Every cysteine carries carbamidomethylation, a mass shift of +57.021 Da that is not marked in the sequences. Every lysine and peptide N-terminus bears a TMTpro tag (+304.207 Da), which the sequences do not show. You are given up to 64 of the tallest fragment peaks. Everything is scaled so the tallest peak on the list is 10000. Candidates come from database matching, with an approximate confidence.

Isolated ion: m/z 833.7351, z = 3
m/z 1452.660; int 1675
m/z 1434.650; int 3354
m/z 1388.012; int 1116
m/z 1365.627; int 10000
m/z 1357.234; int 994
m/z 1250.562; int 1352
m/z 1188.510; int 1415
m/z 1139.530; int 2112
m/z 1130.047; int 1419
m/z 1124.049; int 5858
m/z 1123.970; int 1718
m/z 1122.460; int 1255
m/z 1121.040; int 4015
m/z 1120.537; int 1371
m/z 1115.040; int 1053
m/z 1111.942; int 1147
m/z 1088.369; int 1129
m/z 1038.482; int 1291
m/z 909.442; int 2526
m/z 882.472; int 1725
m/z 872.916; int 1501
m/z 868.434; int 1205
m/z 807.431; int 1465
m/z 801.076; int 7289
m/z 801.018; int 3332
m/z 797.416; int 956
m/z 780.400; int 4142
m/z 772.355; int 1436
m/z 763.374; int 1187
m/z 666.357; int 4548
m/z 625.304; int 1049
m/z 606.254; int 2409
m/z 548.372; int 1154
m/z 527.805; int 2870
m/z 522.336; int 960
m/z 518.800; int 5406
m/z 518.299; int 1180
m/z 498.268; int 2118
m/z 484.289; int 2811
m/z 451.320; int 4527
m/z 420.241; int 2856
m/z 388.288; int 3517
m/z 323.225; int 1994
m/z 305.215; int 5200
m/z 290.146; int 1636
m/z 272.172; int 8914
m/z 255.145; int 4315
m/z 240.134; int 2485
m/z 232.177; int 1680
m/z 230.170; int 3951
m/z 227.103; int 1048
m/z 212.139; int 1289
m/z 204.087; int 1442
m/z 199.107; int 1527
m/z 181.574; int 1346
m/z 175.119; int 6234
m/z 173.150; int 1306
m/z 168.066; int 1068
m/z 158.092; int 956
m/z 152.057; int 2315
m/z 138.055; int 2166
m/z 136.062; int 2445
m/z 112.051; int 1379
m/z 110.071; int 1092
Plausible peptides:
1. DKDS(+79.97)PETEENPAPEPR	0.99
Modifications: phosphorylation on S4
Elemental formula: C90[13C]14H166N23[15N]4O41P
Monoisotopic mass: 2498.1823 Da
Share of listed intensity explained: 50%
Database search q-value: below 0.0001
Protein's organism: Homo sapiens
Neutral mass: 2498.183 Da
Stretches of unproven order: K2-D3, P5-E6, P11-A12, P13-E14
Marked peaks:
y1: 175.119
y2: 272.172
y4: 498.268
y6: 666.357
y7: 780.400
y8: 909.442
y9: 1038.482
y10: 1139.530
y12: 1365.627
b1: 420.241
b3^2: 484.289
y1-NH3: 158.092
y2-NH3: 255.145
y7-NH3: 763.374
y11-H2O: 1250.562
y13-H3PO4: 1434.650
b4-H3PO4^2: 518.800
b10-H3PO4^2: 868.434
parent-H3PO4^3: 801.076
int(PE-CO): 199.107
int(PE): 227.103
intact tag: 305.215

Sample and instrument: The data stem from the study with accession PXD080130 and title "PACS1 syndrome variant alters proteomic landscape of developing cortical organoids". Species of origin: Homo sapiens. Sample conditions: material: cortical organoids. The proteins had been digested by trypsin. The instrument in this experiment was Orbitrap Fusion Lumos; ions were fragmented by HCD.